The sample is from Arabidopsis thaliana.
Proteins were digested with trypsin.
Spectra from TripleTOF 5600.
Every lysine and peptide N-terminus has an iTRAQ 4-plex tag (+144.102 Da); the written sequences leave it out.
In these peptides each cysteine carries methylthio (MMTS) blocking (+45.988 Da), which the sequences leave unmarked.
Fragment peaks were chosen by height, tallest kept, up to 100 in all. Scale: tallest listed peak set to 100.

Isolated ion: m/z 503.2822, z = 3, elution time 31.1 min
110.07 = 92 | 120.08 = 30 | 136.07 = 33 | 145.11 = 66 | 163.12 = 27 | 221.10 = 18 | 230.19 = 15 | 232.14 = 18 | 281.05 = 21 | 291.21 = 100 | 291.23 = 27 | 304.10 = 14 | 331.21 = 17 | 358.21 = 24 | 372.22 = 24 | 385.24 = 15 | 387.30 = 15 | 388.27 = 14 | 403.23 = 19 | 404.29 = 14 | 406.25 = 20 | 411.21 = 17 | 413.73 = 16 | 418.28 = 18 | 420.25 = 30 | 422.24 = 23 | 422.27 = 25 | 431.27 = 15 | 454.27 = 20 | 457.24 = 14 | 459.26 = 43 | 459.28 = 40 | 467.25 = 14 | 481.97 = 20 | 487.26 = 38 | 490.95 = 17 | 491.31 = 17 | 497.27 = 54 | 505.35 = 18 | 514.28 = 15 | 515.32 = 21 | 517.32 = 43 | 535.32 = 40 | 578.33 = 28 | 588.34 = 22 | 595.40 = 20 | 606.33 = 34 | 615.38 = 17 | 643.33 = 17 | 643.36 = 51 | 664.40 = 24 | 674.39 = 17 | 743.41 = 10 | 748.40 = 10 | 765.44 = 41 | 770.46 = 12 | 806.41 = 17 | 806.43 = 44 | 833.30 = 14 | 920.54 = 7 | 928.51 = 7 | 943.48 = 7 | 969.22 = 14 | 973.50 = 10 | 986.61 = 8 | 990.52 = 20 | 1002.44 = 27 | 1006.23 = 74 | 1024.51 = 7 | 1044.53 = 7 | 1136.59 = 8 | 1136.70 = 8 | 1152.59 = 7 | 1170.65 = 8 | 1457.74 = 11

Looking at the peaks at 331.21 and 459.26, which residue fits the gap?
The difference is 128.05, which corresponds to glutamine (Q), residue mass 128.06.

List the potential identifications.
{"SVQFHTEIMK": "confident"}

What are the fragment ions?
y1 at 291.21 | y5 at 765.44 | b1 at 232.14 | b2 at 331.21 | b3 at 459.26 | b4 at 606.33 | b5 at 743.41 | b7 at 973.50 | y5-NH3 at 748.40 | b6-H2O^2 at 413.73 | a3 at 431.27 | precursor-H2O^3 at 497.27 | H immonium at 110.07

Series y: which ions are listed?
y1 and y5.

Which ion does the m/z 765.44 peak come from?
The peak at m/z 765.44 is y5: the last 5 residues (TEIMK), charge 1+.